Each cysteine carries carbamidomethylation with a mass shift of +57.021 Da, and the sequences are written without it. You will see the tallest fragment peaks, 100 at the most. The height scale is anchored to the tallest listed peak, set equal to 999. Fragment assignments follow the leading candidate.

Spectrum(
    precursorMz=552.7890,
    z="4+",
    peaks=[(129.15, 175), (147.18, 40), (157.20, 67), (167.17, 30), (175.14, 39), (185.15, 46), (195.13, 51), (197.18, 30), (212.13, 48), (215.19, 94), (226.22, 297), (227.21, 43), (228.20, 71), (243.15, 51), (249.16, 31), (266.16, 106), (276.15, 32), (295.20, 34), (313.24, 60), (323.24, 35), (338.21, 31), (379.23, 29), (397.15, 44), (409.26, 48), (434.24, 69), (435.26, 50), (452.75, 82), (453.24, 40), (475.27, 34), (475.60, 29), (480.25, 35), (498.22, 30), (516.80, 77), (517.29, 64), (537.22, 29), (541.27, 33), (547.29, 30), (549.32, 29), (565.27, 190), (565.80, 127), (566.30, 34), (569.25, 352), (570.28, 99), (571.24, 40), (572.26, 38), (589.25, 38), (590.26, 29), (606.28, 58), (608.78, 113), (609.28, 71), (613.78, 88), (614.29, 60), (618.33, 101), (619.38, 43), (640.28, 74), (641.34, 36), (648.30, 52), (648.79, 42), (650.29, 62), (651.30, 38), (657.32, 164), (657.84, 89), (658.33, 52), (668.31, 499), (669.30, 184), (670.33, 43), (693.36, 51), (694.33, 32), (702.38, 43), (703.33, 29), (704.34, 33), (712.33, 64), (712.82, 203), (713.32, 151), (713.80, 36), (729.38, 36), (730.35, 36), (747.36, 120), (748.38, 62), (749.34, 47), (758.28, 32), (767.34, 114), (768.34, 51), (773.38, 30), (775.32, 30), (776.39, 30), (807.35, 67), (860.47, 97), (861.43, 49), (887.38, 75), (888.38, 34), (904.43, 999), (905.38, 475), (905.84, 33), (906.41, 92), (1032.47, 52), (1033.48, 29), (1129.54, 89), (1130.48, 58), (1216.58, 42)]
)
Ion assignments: 175.14 -> y1; 549.32 -> y4; 606.28 -> y5; 693.36 -> y6; 807.35 -> y7; 904.43 -> y8; 452.75 -> y8 2+; 1032.47 -> y9; 1129.54 -> y10; 565.27 -> y10 2+; 1216.58 -> y11; 608.78 -> y11 2+; 657.32 -> y12 2+; 266.16 -> b2; 397.15 -> b3; 498.22 -> b4; 569.25 -> b5; 668.31 -> b6; 767.34 -> b7; 650.29 -> b6-H2O; 712.82 -> y13-NH3 2+ or y13-H2O 2+; 570.28 -> b5 M+1; 669.30 -> b6 M+1; 768.34 -> b7 M+1; 905.38 -> y8 M+1; 1033.48 -> y9 M+1; 1130.48 -> y10 M+1
Plausible peptides:
1) HQMTAVVQPSPKPNSGNFLR - 99%
Elemental formula: C96H154N30O28S
Error: -0.0 ppm
Share of listed intensity explained: 51%
Backbone bonds with an ion: 16 of 19
Protein: Glucose-methanol-choline oxidoreductase (Tery_0275, Q119R7)
Measured neutral mass: 2207.127 Da
Order taken from the database: H1-Q2, N17-L19

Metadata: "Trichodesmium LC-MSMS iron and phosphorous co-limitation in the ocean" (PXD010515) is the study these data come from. The biological material was derived from Trichodesmium erythraeum IMS101. Sample details: strain: IMS101. Digestion of the proteins employed trypsin. The peptides were measured on Orbitrap Fusion. Low-resolution MS/MS; allow 0.5 m/z on fragment masses.